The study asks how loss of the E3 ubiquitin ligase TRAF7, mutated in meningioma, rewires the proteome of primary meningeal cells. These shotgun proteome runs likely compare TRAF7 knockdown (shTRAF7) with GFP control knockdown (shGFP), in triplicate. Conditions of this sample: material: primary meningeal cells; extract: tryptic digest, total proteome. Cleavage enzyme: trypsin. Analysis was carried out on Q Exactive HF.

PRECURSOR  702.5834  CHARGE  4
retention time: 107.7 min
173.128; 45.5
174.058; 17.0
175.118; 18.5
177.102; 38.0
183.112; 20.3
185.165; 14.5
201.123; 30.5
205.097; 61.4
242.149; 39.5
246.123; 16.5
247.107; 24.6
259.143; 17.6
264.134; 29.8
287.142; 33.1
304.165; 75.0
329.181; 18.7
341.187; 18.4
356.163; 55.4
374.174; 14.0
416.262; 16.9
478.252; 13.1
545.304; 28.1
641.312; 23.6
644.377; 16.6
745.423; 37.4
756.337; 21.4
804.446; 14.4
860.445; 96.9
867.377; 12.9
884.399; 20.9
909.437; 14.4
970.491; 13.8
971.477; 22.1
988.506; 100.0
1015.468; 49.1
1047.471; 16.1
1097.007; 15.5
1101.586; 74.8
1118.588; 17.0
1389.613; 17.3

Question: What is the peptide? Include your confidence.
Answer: (+42.01)-MLSLQYPDVYRDETAVQDYHGHK, 99%

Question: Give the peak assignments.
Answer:
* 174.058 = b1
* 259.143 = a2
* 287.142 = b2
* 329.181 = int SLQ
* 356.163 = b3-H2O
* 374.174 = b3
* 478.252 = y4
* 641.312 = y5
* 756.337 = y6
* 867.377 = y7-NH3
* 884.399 = y7
* 909.437 = y15++
* 1015.468 = y17++
* 1097.007 = y18++

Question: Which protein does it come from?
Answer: Prolyl endopeptidase (PREP, P48147), residues 1 to 23.

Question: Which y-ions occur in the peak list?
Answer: y4, y5, y6, y7, y15, y17 and y18.

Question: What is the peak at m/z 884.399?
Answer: The peak at m/z 884.399 is the ion y7, which here means the last 7 residues (QDYHGHK), charge 1+.

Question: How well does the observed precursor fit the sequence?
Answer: Expected m/z 702.5828; deviation +0.9 ppm.